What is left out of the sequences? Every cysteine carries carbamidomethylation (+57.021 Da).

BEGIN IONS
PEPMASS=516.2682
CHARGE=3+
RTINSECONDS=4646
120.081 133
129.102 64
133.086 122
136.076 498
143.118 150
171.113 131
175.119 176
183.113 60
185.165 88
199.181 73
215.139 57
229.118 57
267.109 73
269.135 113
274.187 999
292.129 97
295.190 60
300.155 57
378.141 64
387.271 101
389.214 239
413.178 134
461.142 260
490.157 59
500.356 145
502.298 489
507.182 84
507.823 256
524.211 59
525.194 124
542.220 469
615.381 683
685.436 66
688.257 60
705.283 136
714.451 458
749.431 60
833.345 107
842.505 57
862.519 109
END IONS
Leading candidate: [Acetyl]-QNQEYQVLLDVR
Posterior probability: 99%
Modified residues: acetylation on the N-terminus
Theoretical neutral mass: 1545.7787 Da
Mass error: +2.6 ppm
Cleavages seen: 9 of 11
Annotated peaks:
y2	274.187
y5	615.381
Y immonium	136.076
y4	502.298
b4	542.220
y6	714.451
y3	389.214
y1	175.119
b5	705.283
b3	413.178
b4-NH3	525.194
b6	833.345
int(YQ)	292.129
b2-H2O	267.109
b5-NH3	688.257
b4-H2O	524.211
y7	842.505
int(LD)	229.118

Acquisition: Origin (species): Homo sapiens. Sample conditions: strain: A549; material: cells; treatment: TNF-alpha; extract: FLAG-TNF receptor complex pull-down, in-gel digestion; method: SILAC labelling; fraction: 2. Protease: trypsin. The technique used to fragment the peptides was HCD.